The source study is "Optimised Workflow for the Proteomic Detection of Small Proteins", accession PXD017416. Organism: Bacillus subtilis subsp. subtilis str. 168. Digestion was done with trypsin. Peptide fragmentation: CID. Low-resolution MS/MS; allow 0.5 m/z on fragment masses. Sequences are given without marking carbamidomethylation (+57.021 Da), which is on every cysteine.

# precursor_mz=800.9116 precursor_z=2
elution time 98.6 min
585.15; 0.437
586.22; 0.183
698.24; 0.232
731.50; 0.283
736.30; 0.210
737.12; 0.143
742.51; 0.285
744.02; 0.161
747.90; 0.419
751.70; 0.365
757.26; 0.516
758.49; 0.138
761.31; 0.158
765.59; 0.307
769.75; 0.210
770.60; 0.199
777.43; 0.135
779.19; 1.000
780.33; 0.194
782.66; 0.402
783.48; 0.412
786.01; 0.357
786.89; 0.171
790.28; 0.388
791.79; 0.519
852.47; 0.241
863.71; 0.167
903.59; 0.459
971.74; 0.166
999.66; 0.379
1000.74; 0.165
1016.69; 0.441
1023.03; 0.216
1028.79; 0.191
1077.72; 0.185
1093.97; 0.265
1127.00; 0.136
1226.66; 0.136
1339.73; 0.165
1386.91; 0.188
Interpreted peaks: 585.15 b(5), 586.22 b(5) isotope, 698.24 b(6), 731.50 y(6), 744.02 y(13)^2, 791.79 precursor-H2O^2, 852.47 b(8)-H2O, 903.59 y(8), 999.66 b(9), 1000.74 b(9) isotope, 1016.69 y(9), 1226.66 b(11), 1339.73 b(12)
Candidate: (+43.01)-ANEQVLTAEQVIDK
Assignment confidence: leaning